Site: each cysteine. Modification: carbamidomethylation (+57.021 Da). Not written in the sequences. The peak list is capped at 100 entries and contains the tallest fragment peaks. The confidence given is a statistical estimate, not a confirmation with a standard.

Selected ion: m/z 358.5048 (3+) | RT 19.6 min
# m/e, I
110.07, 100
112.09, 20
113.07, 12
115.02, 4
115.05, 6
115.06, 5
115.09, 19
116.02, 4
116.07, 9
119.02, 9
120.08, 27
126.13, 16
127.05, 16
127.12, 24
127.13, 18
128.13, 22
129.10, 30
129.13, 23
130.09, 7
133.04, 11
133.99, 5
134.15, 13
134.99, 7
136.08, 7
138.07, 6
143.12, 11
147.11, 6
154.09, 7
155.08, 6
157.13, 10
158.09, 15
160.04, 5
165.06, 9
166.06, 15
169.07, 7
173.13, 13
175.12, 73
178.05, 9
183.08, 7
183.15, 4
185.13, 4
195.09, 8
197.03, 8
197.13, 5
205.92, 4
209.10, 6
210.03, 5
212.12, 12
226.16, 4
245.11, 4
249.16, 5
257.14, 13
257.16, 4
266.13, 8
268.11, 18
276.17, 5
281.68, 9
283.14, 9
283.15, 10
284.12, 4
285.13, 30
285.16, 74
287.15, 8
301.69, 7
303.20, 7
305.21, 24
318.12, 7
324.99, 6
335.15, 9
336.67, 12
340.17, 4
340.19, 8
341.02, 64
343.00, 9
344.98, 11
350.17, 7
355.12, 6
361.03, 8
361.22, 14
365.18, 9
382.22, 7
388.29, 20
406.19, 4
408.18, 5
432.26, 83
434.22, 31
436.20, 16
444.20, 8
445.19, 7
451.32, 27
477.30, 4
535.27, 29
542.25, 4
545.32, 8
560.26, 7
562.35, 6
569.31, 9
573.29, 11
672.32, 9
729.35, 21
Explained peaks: {"y1": 175.12, "y2": 276.17, "y3": 436.20, "y4": 535.27, "y5": 672.32, "y5²⁺": 336.67, "y6": 729.35, "y6²⁺": 365.18, "y7²⁺": 445.19, "b2": 185.13, "y1-NH3": 158.09, "a2": 157.13, "internal-CGH": 355.12, "imm H": 110.07, "imm R-NH3": 112.09, "imm C(cam)": 133.04}
Candidate: LACGHVCTR, 99%
Modified residues: only the fixed ones | Molecular formula: C42H72N16O13S2 | Share of listed intensity explained: 25% | Cleavages seen: 7 of 8 | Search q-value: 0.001 | Precursor neutral mass: 1072.493 Da

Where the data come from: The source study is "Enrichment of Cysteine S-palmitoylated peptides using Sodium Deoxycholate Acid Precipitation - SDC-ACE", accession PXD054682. The study's record names Acyrthosiphon pisum and Mus musculus. The sample: material: tissue membrane protein fraction (pooled TMT mix of six tissues); tmt channels: kidney, heart, brain, liver, brown adipose tissue, white adipose tissue (2 replicates each), tissue mixture; extract: SDC-ACE enriched de-palmitoylated peptides; method: TMTpro labelling, high pH RP fractionation, Orbitrap Exploris 480, HCD; fraction: high pH fraction 02. Digested with trypsin. Method used for fragmentation: HCD.